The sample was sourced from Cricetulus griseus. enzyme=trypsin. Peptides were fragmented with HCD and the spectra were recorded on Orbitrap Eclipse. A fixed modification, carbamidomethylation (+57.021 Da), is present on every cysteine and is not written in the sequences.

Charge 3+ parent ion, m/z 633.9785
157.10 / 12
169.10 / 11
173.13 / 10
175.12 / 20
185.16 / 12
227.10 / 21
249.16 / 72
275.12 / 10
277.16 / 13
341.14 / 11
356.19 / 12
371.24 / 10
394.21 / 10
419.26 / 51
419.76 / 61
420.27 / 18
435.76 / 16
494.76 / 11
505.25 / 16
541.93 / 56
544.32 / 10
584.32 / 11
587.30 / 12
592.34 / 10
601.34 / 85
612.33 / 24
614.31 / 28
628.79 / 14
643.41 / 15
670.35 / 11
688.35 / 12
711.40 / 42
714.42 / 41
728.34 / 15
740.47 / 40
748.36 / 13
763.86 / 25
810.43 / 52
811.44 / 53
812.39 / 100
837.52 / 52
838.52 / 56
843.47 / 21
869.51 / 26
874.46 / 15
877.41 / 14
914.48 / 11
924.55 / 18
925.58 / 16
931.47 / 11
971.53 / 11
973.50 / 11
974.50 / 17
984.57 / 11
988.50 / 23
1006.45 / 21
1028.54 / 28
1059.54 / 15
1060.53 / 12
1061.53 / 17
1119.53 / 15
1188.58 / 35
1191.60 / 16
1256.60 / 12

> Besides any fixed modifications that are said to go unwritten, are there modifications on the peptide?
Modifications to report: none.

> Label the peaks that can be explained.
y6 at 748.36 | y7 +E at 877.41 | y8 +E at 1006.45 | y9 +L at 1119.53 | y10 +H at 1256.60 | y10²⁺ at 628.79 | y12²⁺ +AQ at 728.34 | y13²⁺ +A at 763.86 | y14²⁺ +P at 812.39 | y14³⁺ at 541.93 | b2 +YI at 277.16 | b3-H2O at 356.19 | a2 at 249.16 | PAAQH internal at 505.25

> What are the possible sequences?
  YIPAAQHLEEAQECLK - 99%
Probably co-isolated: VRPCVVYGGAEIGQQIR, 3+, precursor 634.67. Ions: y1 at 175.12 | y5 at 601.34 | b5 at 612.33 | b6 at 711.40 | y6 at 714.42 | y7 at 843.47 | b7 at 874.46 | b8 at 931.47 | b9 at 988.50 | y10 at 1028.54 | b11 at 1188.58 | y11 at 1191.60